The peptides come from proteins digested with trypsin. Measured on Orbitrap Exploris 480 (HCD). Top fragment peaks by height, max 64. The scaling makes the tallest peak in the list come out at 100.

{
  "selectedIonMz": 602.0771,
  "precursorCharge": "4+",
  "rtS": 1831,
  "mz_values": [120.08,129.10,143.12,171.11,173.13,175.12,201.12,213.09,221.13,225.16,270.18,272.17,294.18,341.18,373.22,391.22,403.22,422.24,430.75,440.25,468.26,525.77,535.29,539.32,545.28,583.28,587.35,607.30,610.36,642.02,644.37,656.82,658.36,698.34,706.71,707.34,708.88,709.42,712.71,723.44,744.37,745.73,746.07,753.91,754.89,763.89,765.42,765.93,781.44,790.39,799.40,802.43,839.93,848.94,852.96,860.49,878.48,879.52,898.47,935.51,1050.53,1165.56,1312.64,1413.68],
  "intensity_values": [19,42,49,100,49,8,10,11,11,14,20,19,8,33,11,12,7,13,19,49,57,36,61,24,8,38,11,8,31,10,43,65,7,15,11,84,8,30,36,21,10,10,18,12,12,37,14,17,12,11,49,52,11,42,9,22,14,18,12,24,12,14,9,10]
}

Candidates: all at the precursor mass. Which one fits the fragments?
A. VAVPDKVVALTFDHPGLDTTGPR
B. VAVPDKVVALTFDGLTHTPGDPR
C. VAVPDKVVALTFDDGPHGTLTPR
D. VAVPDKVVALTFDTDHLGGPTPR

The answer is VAVPDKVVALTFDDGPHGTLTPR, option C. Matches (b and y ions) = 22 for A, 22 for B, 31 for C and 23 for D.

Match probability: 99%
Peak assignments:
171.11 b2
707.34 y13 2+
656.82 y12 2+
468.26 y9 2+
802.43 p 3+
143.12 a2
440.25 int(VPDK)
799.40 y15 2+
644.37 y6
848.94 y16 2+
583.28 y11 2+
763.89 y14 2+
712.71 y20 3+
525.77 y10 2+
341.18 int(PDK)
610.36 b6
709.42 b7
539.32 int(PDKVV)
935.51 y9
270.18 b3
120.08 imm F
272.17 y2
746.07 y21 3+ isotope
879.52 b9
698.34 y13-H2O 2+
1165.56 y11
878.48 y8
898.47 y17 2+
781.44 y7
391.22 y7 2+
1050.53 y10
839.93 y16-H2O 2+
213.09 int(PD)
790.39 y15-H2O 2+
373.22 y3
587.35 y5
642.02 y18 3+
1413.68 y13
745.73 y21 3+
1312.64 y12
175.12 y1
294.18 y5 2+